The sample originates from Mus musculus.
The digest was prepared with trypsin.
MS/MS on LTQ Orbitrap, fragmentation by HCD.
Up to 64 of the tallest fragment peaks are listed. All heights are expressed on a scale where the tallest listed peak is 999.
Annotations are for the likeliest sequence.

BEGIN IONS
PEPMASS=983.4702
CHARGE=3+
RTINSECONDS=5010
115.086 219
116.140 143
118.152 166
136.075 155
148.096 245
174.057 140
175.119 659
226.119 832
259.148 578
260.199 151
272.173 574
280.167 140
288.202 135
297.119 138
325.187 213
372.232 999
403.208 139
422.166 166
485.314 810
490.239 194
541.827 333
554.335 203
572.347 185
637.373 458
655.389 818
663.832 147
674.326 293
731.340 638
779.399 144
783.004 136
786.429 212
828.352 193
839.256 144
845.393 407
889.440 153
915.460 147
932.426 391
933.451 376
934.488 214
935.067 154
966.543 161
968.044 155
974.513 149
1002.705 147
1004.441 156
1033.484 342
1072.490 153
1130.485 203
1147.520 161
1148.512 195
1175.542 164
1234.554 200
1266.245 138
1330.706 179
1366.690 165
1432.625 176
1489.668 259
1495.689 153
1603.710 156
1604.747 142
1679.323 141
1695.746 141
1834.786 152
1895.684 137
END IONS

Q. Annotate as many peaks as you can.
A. y1 = 175.119; y3 = 403.208; y4 = 490.239; y6 = 674.326; y7 = 731.340; y8 = 845.393; y9 = 932.426; y10 = 1033.484; y11 = 1147.520; y12 = 1234.554; y14 = 1432.625; y15 = 1489.668; y16 = 1603.710; y21^2 = 1072.490; b8 = 934.488; y8-17 = 828.352; y11-17 = 1130.485; internal-PQV = 325.187

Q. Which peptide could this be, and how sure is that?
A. KMIISTMEPQVSNGPTSNTSNGPSSNNR - high, 99%

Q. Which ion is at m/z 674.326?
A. At m/z 674.326 the ion is y6, which denotes the last 6 residues (PSSNNR), charge 1+.